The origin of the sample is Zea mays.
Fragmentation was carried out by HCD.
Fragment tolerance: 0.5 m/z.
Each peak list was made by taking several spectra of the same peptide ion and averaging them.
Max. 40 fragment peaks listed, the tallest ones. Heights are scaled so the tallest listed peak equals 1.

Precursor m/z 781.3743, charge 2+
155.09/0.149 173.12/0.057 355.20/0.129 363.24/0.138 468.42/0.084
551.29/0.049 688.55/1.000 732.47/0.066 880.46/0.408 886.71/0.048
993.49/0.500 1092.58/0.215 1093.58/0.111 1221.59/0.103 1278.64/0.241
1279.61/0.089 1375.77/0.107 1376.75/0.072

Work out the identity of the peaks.
y3	363.24
y7	880.46
y8	993.49
y9	1092.58
y10	1221.59
y11	1278.64
y12	1375.77
y12^2+	688.55
b6-H2O	551.29
y9 iso1	1093.58
y11 iso1	1279.61
y12 iso1	1376.75

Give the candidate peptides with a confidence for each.
VSPGEVLC(+57.02)EVETDK [very high]

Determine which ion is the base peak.
You are looking at y12^2+ at m/z 688.55, which corresponds to the last 12 residues (PGEVLCEVETDK), charge 2+.

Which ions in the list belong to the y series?
y3, y7, y8, y9, y10, y11 and y12.

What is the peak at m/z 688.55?
Assignment for m/z 688.55: y12^2+, i.e. the last 12 residues (PGEVLCEVETDK), charge 2+.